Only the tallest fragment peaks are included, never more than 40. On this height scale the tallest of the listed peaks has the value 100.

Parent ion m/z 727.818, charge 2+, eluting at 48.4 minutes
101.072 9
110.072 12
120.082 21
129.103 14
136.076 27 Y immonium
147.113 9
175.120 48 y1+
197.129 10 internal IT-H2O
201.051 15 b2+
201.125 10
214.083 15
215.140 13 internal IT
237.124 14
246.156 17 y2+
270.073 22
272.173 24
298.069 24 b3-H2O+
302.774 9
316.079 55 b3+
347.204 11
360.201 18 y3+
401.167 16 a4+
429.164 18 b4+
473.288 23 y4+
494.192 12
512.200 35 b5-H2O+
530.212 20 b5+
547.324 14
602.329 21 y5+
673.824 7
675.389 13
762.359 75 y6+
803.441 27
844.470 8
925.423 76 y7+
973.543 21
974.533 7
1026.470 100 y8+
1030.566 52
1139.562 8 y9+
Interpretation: (fo)-DGDITYC(cam)ELNAR
Estimated confidence: 0.85
Bonds covered: 10 of 11 | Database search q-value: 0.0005 | Observed mass: 1453.621 Da

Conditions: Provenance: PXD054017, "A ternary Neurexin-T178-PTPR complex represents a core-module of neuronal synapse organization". Species in the dataset: Mus musculus and Rattus norvegicus. The protease here was trypsin. Tandem mass spectra were obtained by HCD.